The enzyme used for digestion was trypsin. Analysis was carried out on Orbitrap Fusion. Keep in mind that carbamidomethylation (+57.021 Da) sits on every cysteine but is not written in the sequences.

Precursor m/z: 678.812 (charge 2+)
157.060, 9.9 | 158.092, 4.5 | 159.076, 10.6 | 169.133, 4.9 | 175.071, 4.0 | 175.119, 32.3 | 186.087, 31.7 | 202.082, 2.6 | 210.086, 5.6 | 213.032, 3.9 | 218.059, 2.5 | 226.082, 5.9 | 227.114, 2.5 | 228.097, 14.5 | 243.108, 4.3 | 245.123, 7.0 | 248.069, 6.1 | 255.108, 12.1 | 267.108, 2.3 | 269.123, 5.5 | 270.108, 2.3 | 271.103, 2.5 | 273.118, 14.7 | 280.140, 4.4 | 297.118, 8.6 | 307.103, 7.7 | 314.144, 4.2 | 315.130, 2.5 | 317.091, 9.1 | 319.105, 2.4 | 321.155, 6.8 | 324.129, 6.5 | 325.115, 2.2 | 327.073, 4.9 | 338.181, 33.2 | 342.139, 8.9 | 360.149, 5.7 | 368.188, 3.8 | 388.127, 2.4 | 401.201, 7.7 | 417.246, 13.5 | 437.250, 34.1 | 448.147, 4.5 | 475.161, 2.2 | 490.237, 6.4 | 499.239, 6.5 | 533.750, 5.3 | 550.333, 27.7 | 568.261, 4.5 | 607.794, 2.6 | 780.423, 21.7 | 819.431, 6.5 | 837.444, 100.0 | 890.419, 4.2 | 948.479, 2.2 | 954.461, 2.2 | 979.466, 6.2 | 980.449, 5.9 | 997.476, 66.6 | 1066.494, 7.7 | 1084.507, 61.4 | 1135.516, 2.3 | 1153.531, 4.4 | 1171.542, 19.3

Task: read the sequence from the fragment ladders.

Converting the precursor at m/z 678.812 (2+) to neutral mass gives 1355.609 Da.

Reading from the C-terminal end, the y series starts at water plus a proton (19.018):
y1 175.119: +156.101 = R
y2 338.181: +163.062 = Y
y3 437.250: +99.069 = V
y4 550.333: +113.083 = L/I
y6 780.423: +230.090 = perhaps E + T, or M + V (order unknown)
y7 837.444: +57.021 = G
y8 997.476: +160.032 = C(+57.02)
y9 1084.507: +87.031 = S
y10 1171.542: +87.035 = S
Difference between MH+ and the last y ion: 185.07 = perhaps A + N, or G + Q (order unknown)

The b-ion series, read from the N-terminus, with a start of 1.007 (one proton):
b(n) 186.087: +185.080 = perhaps A + N, or G + Q (order unknown)
b(n) 273.118: +87.031 = S
b(n) 360.149: +87.031 = S

From these steps alone: [185.080 Da]SSCG[230.090 Da]LVYR. L is written for L/I.

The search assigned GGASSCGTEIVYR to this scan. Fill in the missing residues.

Gap 185.080 -> GGA (185.080)
Gap 230.090 -> TE (230.090)
Its calculated mass is 1355.614 Da, and the precursor gives 1355.609.

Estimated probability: 0.99
Marked peaks: 157.060 (int(SS-18)); 158.092 (a3); 159.076 (int(AS)); 175.071 (int(SS)); 175.119 (y1); 186.087 (b3); 218.059 (int(CG)); 245.123 (a4); 248.069 (int(SC)); 255.108 (b4-18); 273.118 (b4); 319.105 (int(CGT)); 321.155 (y2-17); 338.181 (y2); 342.139 (b5-18); 360.149 (b5); 401.201 (int(GTEI)); 437.250 (y3); 448.147 (int(CGTE)); 490.237 (y8-18^2+); 499.239 (y8^2+); 533.750 (y9-18^2+); 550.333 (y4); 780.423 (y6); 819.431 (y7-18); 837.444 (y7); 979.466 (y8-18); 980.449 (y8-17); 997.476 (y8); 1066.494 (y9-18); 1084.507 (y9); 1153.531 (y10-18); 1171.542 (y10)